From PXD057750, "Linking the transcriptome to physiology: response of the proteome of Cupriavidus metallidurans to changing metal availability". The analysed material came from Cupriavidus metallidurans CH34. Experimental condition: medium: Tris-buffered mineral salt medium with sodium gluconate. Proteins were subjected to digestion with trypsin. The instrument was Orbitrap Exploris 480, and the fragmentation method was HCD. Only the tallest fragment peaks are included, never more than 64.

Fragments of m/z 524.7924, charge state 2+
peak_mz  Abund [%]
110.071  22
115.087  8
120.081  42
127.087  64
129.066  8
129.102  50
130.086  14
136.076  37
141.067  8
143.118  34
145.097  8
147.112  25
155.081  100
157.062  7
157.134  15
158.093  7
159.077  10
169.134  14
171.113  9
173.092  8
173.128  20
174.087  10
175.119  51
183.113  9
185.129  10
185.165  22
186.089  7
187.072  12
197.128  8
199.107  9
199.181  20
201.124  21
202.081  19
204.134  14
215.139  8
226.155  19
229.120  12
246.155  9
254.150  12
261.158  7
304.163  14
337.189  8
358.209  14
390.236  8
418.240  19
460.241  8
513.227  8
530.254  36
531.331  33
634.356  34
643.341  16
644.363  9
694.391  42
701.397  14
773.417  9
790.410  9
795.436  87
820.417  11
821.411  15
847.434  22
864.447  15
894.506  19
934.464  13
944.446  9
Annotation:
127.087  a2+
136.076  imm(Y)
145.097  int(AT-CO)
155.081  b2+
157.134  int(IA-CO)
158.093  y1-NH3+
169.134  int(PV-CO)
173.092  int(AT)
173.128  int(VT-CO)
175.119  y1+
183.113  int(VT-H2O)
185.129  int(IA)
197.128  int(PV)
201.124  int(VT)
226.155  a3+
246.155  y2+
254.150  b3+
337.189  b4-H2O+
418.240  y4+
531.331  y5+
694.391  y6+
795.436  y7+
894.506  y8+
Suggested sequence: GPVTYIATAR, very strong, 99%
Formula: C47H77N13O14
Precursor mass error: -1.0 ppm
Intensity explained: 49%
Protein: Bifunctional adenosylcobalamin biosynthesis protein (cobU, Q1LJM4)